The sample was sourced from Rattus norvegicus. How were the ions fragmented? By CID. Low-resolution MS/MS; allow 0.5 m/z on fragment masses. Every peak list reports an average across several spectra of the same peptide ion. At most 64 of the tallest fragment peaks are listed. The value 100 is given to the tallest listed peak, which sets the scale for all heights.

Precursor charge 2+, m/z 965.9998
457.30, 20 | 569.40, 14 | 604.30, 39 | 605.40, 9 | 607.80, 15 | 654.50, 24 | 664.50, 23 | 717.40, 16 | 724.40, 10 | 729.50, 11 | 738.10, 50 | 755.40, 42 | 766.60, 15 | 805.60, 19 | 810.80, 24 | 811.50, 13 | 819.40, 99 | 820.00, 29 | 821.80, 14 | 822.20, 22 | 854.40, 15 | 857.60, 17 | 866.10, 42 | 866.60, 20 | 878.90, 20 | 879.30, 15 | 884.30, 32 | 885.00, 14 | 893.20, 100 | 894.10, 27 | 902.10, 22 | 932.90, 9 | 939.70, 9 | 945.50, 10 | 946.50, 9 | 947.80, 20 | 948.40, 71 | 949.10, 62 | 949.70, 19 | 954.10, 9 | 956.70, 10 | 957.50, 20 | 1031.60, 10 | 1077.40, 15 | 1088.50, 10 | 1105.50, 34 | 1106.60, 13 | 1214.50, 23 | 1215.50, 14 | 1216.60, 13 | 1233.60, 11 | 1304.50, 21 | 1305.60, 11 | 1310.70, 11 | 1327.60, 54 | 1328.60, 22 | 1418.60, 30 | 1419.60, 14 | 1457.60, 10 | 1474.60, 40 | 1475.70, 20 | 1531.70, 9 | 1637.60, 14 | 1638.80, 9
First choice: SIAQLNAQHNHIFYFK
Confidence in the match: tentative
Other possibilities: SIAQLNAQHNHLFYFK, tentative
Fragment matches, assuming the first:
mz,ion
457.30,y3
604.30,y4
717.40,y5
854.40,y6
1105.50,y8
1233.60,y9
1304.50,y10
1418.60,y11
1531.70,y12
766.60,y12^2+
866.10,y14^2+
1077.40,b10
1214.50,b11
1327.60,b12
1474.60,b13
738.10,b13^2+
1637.60,b14
819.40,b14^2+
893.20,b15^2+
945.50,b9-H2O
1457.60,b13-NH3
605.40,y4 13C
1106.60,y8 13C
1215.50,b11 13C
1305.60,y10 13C
1328.60,b12 13C
1419.60,y11 13C
1475.70,b13 13C